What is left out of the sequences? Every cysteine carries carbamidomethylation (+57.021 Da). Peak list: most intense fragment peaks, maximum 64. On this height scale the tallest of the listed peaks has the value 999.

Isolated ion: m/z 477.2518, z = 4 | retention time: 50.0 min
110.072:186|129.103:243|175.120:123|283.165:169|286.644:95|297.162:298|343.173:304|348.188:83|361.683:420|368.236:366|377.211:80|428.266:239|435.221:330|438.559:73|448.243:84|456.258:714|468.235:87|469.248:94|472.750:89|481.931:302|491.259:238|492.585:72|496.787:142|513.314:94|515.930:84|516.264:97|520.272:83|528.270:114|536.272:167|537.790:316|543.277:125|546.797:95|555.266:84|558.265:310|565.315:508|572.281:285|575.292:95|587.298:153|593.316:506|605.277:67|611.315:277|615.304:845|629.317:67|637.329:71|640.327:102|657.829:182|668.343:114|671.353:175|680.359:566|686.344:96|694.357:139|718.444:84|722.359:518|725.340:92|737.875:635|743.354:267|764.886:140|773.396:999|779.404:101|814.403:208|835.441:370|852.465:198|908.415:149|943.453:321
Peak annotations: 348.188: y3 +SNK | 435.221: y4 +S | 572.281: y5 +H | 286.644: y5++ | 814.403: y7 +EL | 943.453: y8 +E | 536.272: y9++ +K | 438.559: y11+++ +EL | 343.173: b3 +RGE | 456.258: b4 +L | 593.316: b5 +H | 297.162: b5++ | 722.359: b6 +E | 361.683: b6++ | 835.441: b7 +L | 546.797: b9++ +KE | 611.315: b10++ +E | 491.259: b12+++ +LH | 520.272: b13+++ +S | 587.298: b15+++ +SN | 129.103: y1-H2O | 668.343: y6-NH3 | 773.396: y13-H2O++ | 537.790: b9-H2O++ | 428.266: a4 | 472.750: parent-H2O++++ | 110.072: imm(H)
Proposed sequence: RGELHELKEELHSSNK
Assignment confidence: secure
Mods: none; Calculated monoisotopic mass: 1904.9704 Da; Precursor error: +4.0 ppm; Bond coverage: 12 of 15; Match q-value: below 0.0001; Species: Toxoplasma gondii; Precursor neutral mass: 1904.978 Da; Order not shown by the fragments: R1-E3, S14-N15

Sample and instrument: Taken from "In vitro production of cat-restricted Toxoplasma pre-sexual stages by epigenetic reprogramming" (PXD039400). Species in the dataset: Homo sapiens and Toxoplasma gondii RH. Conditions of this sample: strain: RH AP2XII-1 mAID / AP2XI-2 mAID; material: infected human foreskin fibroblast cells; genotype: AP2XII-1 and AP2XI-2 conditional double knockdown (auxin-inducible degron); treatment: indole-3-acetic acid (AP2 depletion); time: 48 h; medium: DMEM with 10% fetal bovine serum. enzyme=trypsin. Acquisition was done on Q Exactive HF.